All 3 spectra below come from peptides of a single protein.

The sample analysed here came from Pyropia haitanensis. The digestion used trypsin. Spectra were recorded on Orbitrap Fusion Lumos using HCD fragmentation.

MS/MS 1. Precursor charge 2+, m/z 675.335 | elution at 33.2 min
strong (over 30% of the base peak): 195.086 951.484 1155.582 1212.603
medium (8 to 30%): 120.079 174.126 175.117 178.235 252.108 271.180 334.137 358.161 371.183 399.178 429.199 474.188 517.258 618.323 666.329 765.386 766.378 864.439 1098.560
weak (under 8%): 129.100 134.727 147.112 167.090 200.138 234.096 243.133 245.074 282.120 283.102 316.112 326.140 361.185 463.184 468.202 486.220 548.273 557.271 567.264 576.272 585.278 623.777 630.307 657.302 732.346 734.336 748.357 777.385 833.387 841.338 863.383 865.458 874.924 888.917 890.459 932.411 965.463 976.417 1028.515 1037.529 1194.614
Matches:
1. HGGFSVFTGVGER (confidence 99%)
Ion assignments: 175.12 [y1] | 361.19 [y3] | 618.32 [y6] | 765.39 [y7] | 951.48 [y9] | 1098.56 [y10] | 1155.58 [y11] | 1212.60 [y12] | 195.09 [b2] | 252.11 [b3] | 399.18 [b4] | 585.28 [b6] | 732.35 [b7] | 833.39 [b8] | 748.36 [y7-NH3] | 1194.61 [y12-H2O] | 234.10 [b3-H2O] | 468.20 [b5-H2O] | 567.26 [b6-H2O] | 1028.52 [b11-H2O] | 167.09 [a2] | 371.18 [a4] | 666.33 [parent-H2O++] | 120.08 [imm. F]

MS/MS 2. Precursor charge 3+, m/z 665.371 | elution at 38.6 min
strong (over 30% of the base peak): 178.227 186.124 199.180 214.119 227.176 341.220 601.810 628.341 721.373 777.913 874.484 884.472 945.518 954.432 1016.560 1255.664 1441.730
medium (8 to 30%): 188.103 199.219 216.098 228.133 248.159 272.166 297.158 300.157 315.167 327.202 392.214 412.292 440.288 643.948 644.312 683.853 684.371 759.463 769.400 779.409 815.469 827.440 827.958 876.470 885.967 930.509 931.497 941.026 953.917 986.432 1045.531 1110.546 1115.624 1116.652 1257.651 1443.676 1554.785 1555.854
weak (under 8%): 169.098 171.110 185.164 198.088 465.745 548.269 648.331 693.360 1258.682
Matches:
1. IINVIGEPIDDRGPIGSTK (confidence 99%)
Ion assignments: 248.16 [y2] | 392.21 [y4] | 815.47 [y8] | 930.51 [y9] | 465.75 [y9++] | 1045.53 [y10] | 1255.66 [y12] | 628.34 [y12++] | 1441.73 [y14] | 721.37 [y14++] | 1554.79 [y15] | 777.91 [y15++] | 827.44 [y16++] | 884.47 [y17++] | 941.03 [y18++] | 227.18 [b2] | 341.22 [b3] | 440.29 [b4] | 683.85 [y13-H2O++] | 769.40 [y15-NH3++] | 199.18 [a2] | 412.29 [a4] | 186.12 [int. NV-CO] | 214.12 [int. NV] | 228.13 [int. IN] | 300.16 [int. IGE] | 327.20 [int. INV]

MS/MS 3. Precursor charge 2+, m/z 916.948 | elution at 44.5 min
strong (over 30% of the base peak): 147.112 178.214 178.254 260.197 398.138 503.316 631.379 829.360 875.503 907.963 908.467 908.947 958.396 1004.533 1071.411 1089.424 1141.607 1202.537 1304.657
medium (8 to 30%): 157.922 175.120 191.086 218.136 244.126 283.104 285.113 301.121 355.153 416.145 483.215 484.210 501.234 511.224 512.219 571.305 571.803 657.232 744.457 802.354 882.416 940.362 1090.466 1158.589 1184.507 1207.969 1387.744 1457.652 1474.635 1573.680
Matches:
1. EGNDLYHEMIQSGVIK (confidence 99%)
Ion assignments: 147.11 [y1] | 260.20 [y2] | 503.32 [y5] | 631.38 [y6] | 744.46 [y7] | 875.50 [y8] | 1004.53 [y9] | 1141.61 [y10] | 571.31 [y10++] | 1304.66 [y11] | 416.15 [b4] | 829.36 [b7] | 958.40 [b8] | 1089.42 [b9] | 1202.54 [b10] | 1474.64 [b13] | 1573.68 [b14] | 283.10 [b3-H2O] | 398.14 [b4-H2O] | 511.22 [b5-H2O] | 940.36 [b8-H2O] | 1071.41 [b9-H2O] | 1184.51 [b10-H2O] | 571.80 [y10++ M+1]

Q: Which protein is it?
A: Uncharacterized protein (I4F81_006437, A0ACC3C0N1, Pyropia yezoensis).

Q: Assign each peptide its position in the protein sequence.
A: IINVIGEPIDDRGPIGSTK (177-195), HGGFSVFTGVGER (260-272), EGNDLYHEMIQSGVIK (275-290).

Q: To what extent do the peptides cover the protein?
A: covered=48; length=564 residues; coverage=9%